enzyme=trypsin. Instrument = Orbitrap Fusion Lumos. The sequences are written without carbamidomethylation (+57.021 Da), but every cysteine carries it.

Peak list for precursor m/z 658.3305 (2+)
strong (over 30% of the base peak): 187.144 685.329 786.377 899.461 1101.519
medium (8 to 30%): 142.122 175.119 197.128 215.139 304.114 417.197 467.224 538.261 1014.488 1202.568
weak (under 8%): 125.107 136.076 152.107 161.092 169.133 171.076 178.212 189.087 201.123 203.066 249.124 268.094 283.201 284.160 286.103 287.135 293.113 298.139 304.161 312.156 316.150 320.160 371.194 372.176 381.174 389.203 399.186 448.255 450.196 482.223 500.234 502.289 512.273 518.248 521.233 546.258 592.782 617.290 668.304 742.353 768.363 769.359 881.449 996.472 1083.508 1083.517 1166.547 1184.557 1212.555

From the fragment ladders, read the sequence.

From precursor m/z 658.3305 and charge 2+, the neutral mass comes to 1314.646 Da.

y series, C-terminal residue first, counted from water plus a proton (19.018):
y1 175.119: +156.101 = R
y2 304.161: +129.042 = E
y3 467.224: +163.063 = Y
y4 538.261: +71.037 = A
y5 685.329: +147.068 = F
y6 786.377: +101.048 = T
y7 899.461: +113.084 = L/I
y8 1014.488: +115.027 = D
y9 1101.519: +87.031 = S
y10 1202.568: +101.049 = T
Beyond the last y ion, up to the whole peptide (MH+): 113.09 = L/I

b ladder from the N-terminus, baseline proton = 1.007:
b2 215.139: +214.132 = possibly L/I + T (order not shown)
b4 417.197: +202.058 = possibly A + M, or D + S (order not shown)

Sequence matched: LTSDLTFAYER (theoretical mass 1314.646 Da). Telling L from I takes more than these masses.

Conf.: almost certain, 99%
Fragment annotation:
imm. Y	136.076
int. TS-CO	161.092
int. TS-H2O	171.076
y(1)	175.119
a(2)	187.144
int. TS	189.087
b(2)-H2O	197.128
int. SD	203.066
b(2)	215.139
int. TF	249.124
b(3)-H2O	284.160
int. TSD-H2O	286.103
y(2)-NH3	287.135
int. YE	293.113
int. SDL-H2O	298.139
int. TSD	304.114
y(2)	304.161
int. SDL	316.150
int. TFA	320.160
a(4)	389.203
b(4)-H2O	399.186
b(4)	417.197
y(3)-NH3	450.196
y(3)	467.224
b(5)-H2O	512.273
y(4)-NH3	521.233
y(4)	538.261
y(10)-H2O^2	592.782
y(5)-NH3	668.304
y(5)	685.329
y(6)-H2O	768.363
y(6)	786.377
y(7)-H2O	881.449
y(7)	899.461
y(8)-H2O	996.472
y(8)	1014.488
y(9)-H2O	1083.508
y(9)	1101.519
y(10)-H2O	1184.557
y(10)	1202.568